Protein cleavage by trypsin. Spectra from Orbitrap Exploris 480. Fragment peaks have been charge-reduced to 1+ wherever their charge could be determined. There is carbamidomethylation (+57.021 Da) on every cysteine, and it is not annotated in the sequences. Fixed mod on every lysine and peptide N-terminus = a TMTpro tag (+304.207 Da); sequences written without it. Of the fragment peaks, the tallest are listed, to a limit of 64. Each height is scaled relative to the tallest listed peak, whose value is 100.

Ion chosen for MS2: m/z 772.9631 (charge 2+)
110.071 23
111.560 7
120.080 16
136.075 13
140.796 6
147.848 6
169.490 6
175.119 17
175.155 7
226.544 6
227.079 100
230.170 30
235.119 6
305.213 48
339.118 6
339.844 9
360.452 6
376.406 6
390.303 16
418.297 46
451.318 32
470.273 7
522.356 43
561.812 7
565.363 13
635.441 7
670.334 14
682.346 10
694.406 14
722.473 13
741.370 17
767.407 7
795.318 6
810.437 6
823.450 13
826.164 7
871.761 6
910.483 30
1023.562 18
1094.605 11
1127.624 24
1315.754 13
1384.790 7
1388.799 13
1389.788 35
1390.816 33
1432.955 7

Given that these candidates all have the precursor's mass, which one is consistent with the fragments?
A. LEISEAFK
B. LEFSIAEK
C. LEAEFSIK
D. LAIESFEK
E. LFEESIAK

Answer: E, LFEESIAK. Matches (b and y ions) = 4 for A, 5 for B, 4 for C, 4 for D and 12 for E.

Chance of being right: 99%
Peak annotations:
F immonium 120.08
whole tag 305.21
a1 390.30
b1 418.30
y1 451.32
y2 522.36
b2 565.36
y3 635.44
b3 694.41
y4 722.47
b4 823.45
b5 910.48
b6 1023.56
b7 1094.61
y7 1127.62